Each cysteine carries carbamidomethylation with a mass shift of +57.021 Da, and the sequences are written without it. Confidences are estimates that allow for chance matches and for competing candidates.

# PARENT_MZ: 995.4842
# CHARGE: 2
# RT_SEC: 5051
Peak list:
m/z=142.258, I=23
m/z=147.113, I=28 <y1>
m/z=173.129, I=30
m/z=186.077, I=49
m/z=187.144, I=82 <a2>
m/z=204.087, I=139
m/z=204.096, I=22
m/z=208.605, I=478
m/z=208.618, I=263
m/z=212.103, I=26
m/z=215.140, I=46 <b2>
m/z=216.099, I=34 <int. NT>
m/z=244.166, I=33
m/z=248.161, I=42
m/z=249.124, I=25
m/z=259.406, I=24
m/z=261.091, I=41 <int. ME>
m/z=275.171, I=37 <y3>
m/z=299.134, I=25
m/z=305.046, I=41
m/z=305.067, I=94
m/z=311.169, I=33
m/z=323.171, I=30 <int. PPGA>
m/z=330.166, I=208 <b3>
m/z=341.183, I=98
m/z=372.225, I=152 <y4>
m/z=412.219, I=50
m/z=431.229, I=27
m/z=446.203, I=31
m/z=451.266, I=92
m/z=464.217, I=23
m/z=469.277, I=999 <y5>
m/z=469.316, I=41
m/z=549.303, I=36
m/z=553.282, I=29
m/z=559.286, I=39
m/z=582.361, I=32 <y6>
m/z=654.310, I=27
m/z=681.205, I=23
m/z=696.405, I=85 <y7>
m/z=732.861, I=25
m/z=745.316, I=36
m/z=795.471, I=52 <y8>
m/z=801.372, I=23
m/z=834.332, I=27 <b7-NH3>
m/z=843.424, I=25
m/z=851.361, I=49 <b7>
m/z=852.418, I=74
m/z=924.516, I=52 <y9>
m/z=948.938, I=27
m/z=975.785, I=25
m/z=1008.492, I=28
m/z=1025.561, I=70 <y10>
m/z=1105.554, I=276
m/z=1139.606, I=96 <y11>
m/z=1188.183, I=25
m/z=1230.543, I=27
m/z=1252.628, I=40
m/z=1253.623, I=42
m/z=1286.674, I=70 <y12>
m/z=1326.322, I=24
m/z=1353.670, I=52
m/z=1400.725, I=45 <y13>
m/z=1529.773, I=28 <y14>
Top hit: TLDMENFNTEVNIPPGAK, 99%
Molecular formula: C86H136N22O30S | Calculated monoisotopic mass: 1988.9513 Da | Error: +1.3 ppm | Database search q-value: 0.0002 | Protein: Inter-alpha-trypsin inhibitor heavy chain H2 (Itih2, Q61703) | Location: 159-176 | Organism: Mus musculus | Neutral mass: 1988.954 Da

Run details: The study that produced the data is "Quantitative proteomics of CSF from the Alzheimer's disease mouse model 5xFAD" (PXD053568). In terms of species, the sample is from Mus musculus. Recorded for this sample: material: cerebrospinal fluid. enzyme=trypsin. Fragmentation: HCD; instrument: Q Exactive HF.